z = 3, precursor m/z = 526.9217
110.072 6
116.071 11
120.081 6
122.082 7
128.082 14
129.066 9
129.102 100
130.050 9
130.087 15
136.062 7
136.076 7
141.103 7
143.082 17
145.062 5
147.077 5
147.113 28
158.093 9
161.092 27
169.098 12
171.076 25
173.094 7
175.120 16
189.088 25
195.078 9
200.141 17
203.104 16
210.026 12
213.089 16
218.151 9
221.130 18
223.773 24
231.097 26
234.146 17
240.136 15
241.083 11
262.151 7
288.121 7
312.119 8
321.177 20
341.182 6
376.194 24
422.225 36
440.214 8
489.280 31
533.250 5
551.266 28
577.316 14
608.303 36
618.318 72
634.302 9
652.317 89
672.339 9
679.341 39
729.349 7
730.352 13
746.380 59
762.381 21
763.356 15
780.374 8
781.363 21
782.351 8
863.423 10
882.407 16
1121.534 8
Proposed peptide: EEAKPAATETETSSK (99%)
PTMs: none | Molecular formula: C64H107N17O29 | Theoretical neutral mass: 1577.7421 Da | Backbone bonds with an ion: 9 of 14 | From protein: Elongation factor 1-gamma 1 (CAM1, P29547) | Position in protein: 238-252 | Taxon: Saccharomyces cerevisiae | Measured neutral mass: 1577.743 Da | Stretches of unproven order: E1-K4, P5-A7
Identified fragments: 129.102 y1-H2O, 130.087 y1-NH3, 141.103 int(PA-CO), 143.082 int(AA), 147.113 y1, 161.092 y3++, 169.098 int(PA), 171.076 int(TS-H2O), 173.094 int(AT), 189.088 int(TS), 200.141 int(AK), 203.104 y4-NH3++, 231.097 a2, 234.146 y2, 240.136 int(PAA), 241.083 b2-H2O, 312.119 b3-H2O, 321.177 y3, 341.182 int(PAAT), 422.225 y4, 440.214 b4-H2O, 551.266 y5, 608.303 b6-H2O, 634.302 y6-H2O, 652.317 y6, 679.341 b7-H2O, 781.363 y7, 882.407 y8, 1121.534 y11

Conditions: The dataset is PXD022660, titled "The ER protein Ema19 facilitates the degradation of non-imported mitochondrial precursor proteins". Species in the dataset: Chlamydomonas reinhardtii and Saccharomyces cerevisiae. Protease for the digest: trypsin. Acquisition instrument: Q Exactive HF. Fragment peaks have been charge-reduced to 1+ wherever their charge could be determined.